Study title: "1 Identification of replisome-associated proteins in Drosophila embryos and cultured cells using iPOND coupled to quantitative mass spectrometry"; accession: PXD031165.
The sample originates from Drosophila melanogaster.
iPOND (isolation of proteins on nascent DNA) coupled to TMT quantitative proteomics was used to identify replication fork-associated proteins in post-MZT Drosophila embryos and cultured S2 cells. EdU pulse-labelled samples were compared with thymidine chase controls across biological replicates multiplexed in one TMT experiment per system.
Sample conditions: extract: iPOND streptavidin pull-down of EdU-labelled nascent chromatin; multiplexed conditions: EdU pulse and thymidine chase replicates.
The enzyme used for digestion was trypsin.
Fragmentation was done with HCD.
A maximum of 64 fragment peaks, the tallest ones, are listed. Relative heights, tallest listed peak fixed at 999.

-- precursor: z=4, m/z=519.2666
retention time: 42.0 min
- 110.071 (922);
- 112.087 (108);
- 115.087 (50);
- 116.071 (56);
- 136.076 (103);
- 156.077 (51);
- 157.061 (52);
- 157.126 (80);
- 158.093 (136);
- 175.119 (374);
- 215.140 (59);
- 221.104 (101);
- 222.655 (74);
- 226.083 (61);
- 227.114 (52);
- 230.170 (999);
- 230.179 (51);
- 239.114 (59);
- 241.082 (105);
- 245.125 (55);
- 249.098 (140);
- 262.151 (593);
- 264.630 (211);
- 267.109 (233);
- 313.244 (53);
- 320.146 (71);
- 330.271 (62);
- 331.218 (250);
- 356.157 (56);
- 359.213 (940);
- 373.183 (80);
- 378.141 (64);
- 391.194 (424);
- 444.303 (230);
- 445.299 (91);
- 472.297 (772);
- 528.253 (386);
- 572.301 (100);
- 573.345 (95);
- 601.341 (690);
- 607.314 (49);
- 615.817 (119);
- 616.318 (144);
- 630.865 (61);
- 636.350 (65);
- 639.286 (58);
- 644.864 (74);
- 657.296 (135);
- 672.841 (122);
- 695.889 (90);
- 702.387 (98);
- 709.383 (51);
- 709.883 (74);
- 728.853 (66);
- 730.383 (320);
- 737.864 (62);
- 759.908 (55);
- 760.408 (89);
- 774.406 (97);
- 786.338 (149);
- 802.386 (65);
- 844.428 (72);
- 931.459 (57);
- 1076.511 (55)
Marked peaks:
175.119	y1 +R
262.151	y2 +S
391.194	y3 +E
528.253	y4 +H
264.630	y4^2
657.296	y5 +E
786.338	y6 +E
572.301	y7^2 +K(tmt)
615.817	y8^2 +S
672.841	y9^2 +N
359.213	b1 +(tmt)-E
472.297	b2 +I
601.341	b3 +E
730.383	b4 +E
844.428	b5 +N
931.459	b6 +S
644.864	b7^2 +K(tmt)
709.383	b8^2 +E
158.093	y1-NH3
245.125	y2-NH3
373.183	y3-H2O
639.286	y5-H2O
320.146	y5-H2O^2
728.853	y10-NH3^2
636.350	b7-NH3^2
331.218	a1
444.303	a2
573.345	a3
702.387	a4
239.114	int(EH-CO)
249.098	int(EH-H2O)
267.109	int(EH)
445.299	int(SK(tmt))
110.071	immonium H
112.087	immonium R-NH3
230.170	cleaved tag
616.318	y8^2 M+1
709.883	b8^2 M+1
Candidates:
1. (tmt)-EIEENSK(tmt)EEHESR - confident
Modifications: a TMT 6/10/11-plex tag on the N-terminus and a TMT 6/10/11-plex tag on K7
Molecular formula: C80[13C]8H142N22[15N]2O33
Precursor mass error: -0.4 ppm
Explained intensity: 85%
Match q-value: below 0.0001
Protein match: Ciz1 zinc finger protein, isoform A (Ciz1, Q9VT61)
Protein's organism: Drosophila melanogaster
Precursor neutral mass: 2073.037 Da